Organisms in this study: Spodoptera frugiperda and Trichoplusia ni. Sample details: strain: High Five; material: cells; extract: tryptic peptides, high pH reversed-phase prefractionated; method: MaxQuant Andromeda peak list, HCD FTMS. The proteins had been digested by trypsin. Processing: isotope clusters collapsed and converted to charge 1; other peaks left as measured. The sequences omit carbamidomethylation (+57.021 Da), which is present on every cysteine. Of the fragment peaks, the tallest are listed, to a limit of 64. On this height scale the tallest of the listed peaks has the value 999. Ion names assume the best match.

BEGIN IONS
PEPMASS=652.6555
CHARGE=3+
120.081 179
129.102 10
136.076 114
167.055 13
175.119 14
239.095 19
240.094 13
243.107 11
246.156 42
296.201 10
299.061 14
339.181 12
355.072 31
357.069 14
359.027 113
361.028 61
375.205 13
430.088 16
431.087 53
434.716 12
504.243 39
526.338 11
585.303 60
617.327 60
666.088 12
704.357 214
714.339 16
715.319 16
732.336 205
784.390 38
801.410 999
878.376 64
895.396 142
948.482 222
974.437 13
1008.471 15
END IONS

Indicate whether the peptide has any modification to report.
Yes: oxidation on M6.

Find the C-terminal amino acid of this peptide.
That is arginine (R).

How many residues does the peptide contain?
16 residues.

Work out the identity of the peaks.
mz,ion
175.12,y1
246.16,y2
375.21,y3
504.24,y4
617.33,y5
704.36,y6
801.41,y7
948.48,y8
585.30,b5
732.34,b6
895.40,b7
1008.47,b8
784.39,y7-17
715.32,b6-17
878.38,b7-17
243.11,internal NQ
120.08,F immonium
136.08,Y immonium

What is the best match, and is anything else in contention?
#1 ITNQQM[Oxidation]YLFPSLEEAR - 99%

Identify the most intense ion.
What appears at m/z 801.410 is y7, namely the last 7 residues (PSLEEAR), charge 1+.